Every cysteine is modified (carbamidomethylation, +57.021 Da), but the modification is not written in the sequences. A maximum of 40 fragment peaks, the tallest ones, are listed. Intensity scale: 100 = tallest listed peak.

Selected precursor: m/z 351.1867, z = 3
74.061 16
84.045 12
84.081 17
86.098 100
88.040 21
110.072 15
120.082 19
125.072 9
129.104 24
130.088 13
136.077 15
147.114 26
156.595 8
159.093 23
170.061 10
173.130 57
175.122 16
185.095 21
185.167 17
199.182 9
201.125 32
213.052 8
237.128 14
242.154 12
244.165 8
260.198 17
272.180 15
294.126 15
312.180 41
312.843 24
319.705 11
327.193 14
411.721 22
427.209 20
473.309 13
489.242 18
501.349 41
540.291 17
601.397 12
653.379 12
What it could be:
  DPWLLDHR | 0.99
PTMs: none | Molecular formula: C48H70N14O13 | Monoisotopic mass: 1050.5247 Da | Error: +12.9 ppm | Explained intensity: 43% | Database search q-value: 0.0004 | Specificity: one end was not made by the enzyme | Residues whose order the peaks leave open: P2-W3
What each peak is:
mz,ion
86.098,imm L/I
88.040,a1
110.072,imm H
156.595,y2²⁺
159.093,imm W
175.122,y1
185.095,a2
312.180,y2
312.843,y7³⁺
327.193,y5²⁺
411.721,y6-NH3²⁺
427.209,y3
540.291,y4
653.379,y5

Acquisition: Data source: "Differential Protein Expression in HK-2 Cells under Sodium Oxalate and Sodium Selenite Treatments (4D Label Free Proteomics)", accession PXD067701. The sample was obtained from Homo sapiens. Recorded for this sample: strain: HK-2; material: cells; treatment: sodium oxalate. Protease used: trypsin. Instrument: Q Exactive; fragmentation: HCD.